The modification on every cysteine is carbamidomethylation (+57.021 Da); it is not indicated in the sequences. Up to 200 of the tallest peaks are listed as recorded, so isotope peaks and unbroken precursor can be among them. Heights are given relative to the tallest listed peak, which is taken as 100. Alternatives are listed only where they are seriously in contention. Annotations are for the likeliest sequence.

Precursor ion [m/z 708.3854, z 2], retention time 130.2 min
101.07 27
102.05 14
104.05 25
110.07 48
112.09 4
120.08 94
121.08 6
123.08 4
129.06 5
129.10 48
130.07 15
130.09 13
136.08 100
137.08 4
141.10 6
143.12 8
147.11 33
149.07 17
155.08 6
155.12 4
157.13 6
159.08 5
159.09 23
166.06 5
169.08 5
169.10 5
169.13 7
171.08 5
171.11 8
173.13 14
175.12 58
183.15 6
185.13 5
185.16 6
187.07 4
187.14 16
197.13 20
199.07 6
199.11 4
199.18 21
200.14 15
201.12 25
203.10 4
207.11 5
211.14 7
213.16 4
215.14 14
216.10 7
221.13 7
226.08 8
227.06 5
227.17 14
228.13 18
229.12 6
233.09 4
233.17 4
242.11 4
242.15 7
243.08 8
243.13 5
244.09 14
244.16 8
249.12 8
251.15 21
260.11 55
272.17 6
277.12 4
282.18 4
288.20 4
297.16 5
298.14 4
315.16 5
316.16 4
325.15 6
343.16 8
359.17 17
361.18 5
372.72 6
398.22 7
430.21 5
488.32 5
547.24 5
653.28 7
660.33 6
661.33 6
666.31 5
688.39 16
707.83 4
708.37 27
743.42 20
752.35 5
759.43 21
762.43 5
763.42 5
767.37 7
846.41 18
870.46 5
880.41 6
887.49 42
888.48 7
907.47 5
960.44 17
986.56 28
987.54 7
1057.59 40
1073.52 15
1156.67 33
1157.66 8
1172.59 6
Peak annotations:
  175.12 y1 +R
  288.20 y2 +L
  488.32 y4 +SL
  688.39 y6 +AE
  759.43 y7 +A
  887.49 y8 +Q
  986.56 y9 +V
  1057.59 y10 +A
  1156.67 y11 +V
  260.11 b2 +MQ
  359.17 b3 +V
  430.21 b4 +A
  870.46 y8-17
  243.08 b2-17
  101.07 imm(Q)
  102.05 imm(E)
  104.05 imm(M)
  112.09 imm(R-17)
Likeliest peptide: MQVAVQAAESLLR - 99%
PTMs: none; Bonds covered: 9 of 12; From protein: Spectrin beta chain (Sptbn4, Q8VIE5); Residues: 1251-1263; Neutral mass: 1414.756 Da; Stretches of unproven order: M1-Q2, A8-E9, S10-L11

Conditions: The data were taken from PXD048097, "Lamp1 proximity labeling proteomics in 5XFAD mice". Species sampled: Mus musculus. Recorded for this sample: treatment: proximity labeling with Lamp1 bait. Digestion: trypsin. Fragment spectra were generated by HCD and measured on Q Exactive.